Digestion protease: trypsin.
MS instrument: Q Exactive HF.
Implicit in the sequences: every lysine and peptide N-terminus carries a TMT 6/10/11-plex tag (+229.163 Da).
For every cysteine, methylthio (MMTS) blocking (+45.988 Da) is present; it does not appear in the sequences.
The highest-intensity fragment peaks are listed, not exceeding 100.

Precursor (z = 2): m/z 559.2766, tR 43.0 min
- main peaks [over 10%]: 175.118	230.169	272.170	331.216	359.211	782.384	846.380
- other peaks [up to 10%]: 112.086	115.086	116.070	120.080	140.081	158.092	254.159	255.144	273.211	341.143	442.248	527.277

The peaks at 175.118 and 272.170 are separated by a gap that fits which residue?
A difference of 97.052 is observed; it matches proline (P), residue mass 97.053.

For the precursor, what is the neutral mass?
Evaluating 2 × (m/z − 1.00728) gives 1116.539 Da.

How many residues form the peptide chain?
It has 7 residues.

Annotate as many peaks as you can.
175.118 -> y1 | 272.170 -> y2 | 359.211 -> b1 | 846.380 -> b5 | 158.092 -> y1-NH3 | 254.159 -> y2-H2O | 255.144 -> y2-NH3 | 442.248 -> b2-CH4SO | 782.384 -> b5-CH4SO | 331.216 -> a1 | 527.277 -> prec-CH4SO 2+ | 341.143 -> int(PQD) | 112.086 -> imm R-NH3 | 230.169 -> intact tag

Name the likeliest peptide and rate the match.
EM[Oxidation]PQDPR, almost certain